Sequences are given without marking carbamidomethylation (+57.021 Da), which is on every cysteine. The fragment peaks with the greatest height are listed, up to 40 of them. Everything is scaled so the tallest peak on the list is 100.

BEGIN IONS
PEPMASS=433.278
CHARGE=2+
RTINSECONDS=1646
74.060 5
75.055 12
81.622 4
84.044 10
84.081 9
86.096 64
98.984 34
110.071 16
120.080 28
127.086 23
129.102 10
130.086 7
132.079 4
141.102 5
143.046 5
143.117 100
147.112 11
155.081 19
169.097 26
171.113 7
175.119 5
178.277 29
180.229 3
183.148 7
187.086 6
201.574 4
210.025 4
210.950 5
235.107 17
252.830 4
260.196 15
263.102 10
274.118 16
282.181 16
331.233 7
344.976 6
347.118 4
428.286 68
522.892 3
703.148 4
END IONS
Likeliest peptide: GIGPIPAIK
Reliability: confident
Alternatives: none close
Backbone bonds with an ion: 5 of 8; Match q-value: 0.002; From protein: Acetyl-CoA acetyltransferase, cytosolic (ACAT2, Q9BWD1); Taxon: Homo sapiens; Neutral mass: 864.541 Da
Interpreted peaks: y(1) = 147.112 | y(2) = 260.196 | y(3) = 331.233 | y(4) = 428.286 | b(2) = 171.113 | y(1)-18 = 129.102 | y(1)-17 = 130.086 | a(2) = 143.117 | internal-GP-28 = 127.086 | internal-PA-28 = 141.102 | internal-GP = 155.081 | internal-PA = 169.097 | internal-IPA = 282.181 | immonium K-17 = 84.081 | immonium L/I = 86.096

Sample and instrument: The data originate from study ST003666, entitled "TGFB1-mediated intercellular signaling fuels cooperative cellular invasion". Taxon: Homo sapiens. Experimental condition: material: conditioned medium; strain: leader subpopulation. Peptides were produced with trypsin as the protease. Mass spectrometer Thermo Orbitrap Fusion Lumos Tribrid, fragmentation HCD.